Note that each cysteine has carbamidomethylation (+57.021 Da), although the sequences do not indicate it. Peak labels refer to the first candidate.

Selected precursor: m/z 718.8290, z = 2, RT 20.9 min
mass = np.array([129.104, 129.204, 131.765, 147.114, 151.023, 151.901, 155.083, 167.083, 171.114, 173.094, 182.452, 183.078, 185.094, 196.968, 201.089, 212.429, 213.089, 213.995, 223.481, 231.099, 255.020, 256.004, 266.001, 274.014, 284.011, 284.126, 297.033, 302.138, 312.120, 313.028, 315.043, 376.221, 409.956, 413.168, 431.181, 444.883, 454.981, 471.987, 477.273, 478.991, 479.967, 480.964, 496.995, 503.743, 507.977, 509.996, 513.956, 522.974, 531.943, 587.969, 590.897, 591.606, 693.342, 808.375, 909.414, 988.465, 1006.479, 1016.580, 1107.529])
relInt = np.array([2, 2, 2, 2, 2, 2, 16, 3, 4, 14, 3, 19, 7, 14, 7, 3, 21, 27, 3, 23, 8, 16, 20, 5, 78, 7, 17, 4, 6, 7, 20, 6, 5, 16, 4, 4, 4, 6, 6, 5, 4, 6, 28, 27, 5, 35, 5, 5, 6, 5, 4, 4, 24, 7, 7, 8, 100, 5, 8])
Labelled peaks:
147.114	y(1) +K
376.221	y(3) +TQ
477.273	y(4) +T
693.342	y(6) +SE
808.375	y(7) +D
1006.479	y(9) +PT
503.743	y(9) 2+
1107.529	y(10) +T
201.089	b(2) +EA
431.181	b(4) +ET
129.104	y(1)-H2O
988.465	y(9)-H2O
183.078	b(2)-H2O
312.120	b(3)-H2O
413.168	b(4)-H2O
173.094	a(2)
302.138	a(3)
Sequence: EAETPTDSETTQK
Assignment confidence: 0.99
Mass error: +8.3 ppm | Matched intensity: 36% | Bond coverage: 8 of 12 | From protein: Peroxisomal biogenesis factor 19 (PEX19, P40855) | Protein positions: 233-245 | Stretches of unproven order: E1-A2, P5-T6, S8-E9, T11-Q12

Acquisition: The sample is from Homo sapiens. MS2 fragmentation method: HCD.